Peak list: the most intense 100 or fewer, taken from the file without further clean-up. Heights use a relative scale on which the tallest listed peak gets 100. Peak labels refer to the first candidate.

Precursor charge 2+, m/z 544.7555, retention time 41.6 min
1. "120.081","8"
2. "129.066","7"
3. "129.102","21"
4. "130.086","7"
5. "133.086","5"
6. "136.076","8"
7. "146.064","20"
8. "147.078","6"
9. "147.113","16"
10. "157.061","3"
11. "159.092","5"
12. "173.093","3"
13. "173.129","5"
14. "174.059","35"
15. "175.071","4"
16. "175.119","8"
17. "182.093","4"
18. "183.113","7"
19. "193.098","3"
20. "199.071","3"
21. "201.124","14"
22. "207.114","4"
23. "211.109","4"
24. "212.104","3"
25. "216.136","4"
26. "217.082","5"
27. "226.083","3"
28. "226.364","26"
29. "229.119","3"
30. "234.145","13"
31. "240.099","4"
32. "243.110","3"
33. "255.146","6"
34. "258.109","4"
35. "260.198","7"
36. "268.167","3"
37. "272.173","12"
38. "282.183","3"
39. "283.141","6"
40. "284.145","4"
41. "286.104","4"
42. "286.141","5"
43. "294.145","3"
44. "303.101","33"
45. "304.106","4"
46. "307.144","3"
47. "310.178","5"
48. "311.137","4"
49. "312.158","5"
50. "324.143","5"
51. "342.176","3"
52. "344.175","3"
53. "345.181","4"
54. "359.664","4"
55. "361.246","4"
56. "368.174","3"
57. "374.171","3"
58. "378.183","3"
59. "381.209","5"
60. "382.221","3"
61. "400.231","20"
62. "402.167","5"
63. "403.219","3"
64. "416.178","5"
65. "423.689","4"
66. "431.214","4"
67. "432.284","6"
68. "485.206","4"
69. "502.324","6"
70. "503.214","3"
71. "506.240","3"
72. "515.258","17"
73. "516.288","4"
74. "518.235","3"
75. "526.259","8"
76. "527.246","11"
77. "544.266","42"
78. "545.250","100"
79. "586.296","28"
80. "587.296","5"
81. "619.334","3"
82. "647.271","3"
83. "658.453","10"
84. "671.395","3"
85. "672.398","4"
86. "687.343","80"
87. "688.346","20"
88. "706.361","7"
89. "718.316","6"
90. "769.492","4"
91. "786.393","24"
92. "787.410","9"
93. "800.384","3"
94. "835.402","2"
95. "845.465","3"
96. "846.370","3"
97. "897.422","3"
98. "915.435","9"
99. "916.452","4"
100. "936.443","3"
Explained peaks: 175.119: y1, 272.173: y2, 400.231: y3, 515.258: y4, 586.296: y5, 687.343: y6, 344.175: y6^2+, 174.059: b1, 303.101: b2, 402.167: b3, 503.214: b4, 255.146: y2-NH3, 382.221: y3-H2O, 485.206: b4-H2O, 146.064: a1, 374.171: a3, 416.178: internal TADQ, 304.106: b2 M+1, 587.296: y5 M+1, 688.346: y6 M+1
Best candidate: [+42.0106]-MEVTADQPR
Conf.: 0.99
Modified residues: acetylation on the N-terminus
Calculated mass: 1087.4968 Da
Mass error: -0.3 ppm
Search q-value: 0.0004
From protein: Trans-acting T-cell-specific transcription factor GATA-3 (GATA3, P23771)
Protein's organism: Homo sapiens
Measured neutral mass: 1087.496 Da
Residues the ladder does not order: none

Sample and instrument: The origin of the sample is Homo sapiens. The study tests whether a molecular glue-based PROTAC (CV2a), linking a 14-3-3/ERα stabilizer to a VHL ligand, stabilizes the 14-3-3/ERα complex in cells. MCF7 cells were treated with vehicle (DMSO) or 10 µM CV2a for 6 or 24 h, and endogenous 14-3-3 was immunoprecipitated and its interactors were profiled by label-free LC-MS/MS. Sample details: strain: MCF7; material: cells; extract: pan-14-3-3 immunoprecipitation. Enzyme used for proteolysis: trypsin. The instrument in this experiment was Orbitrap Exploris 480; ions were fragmented by HCD.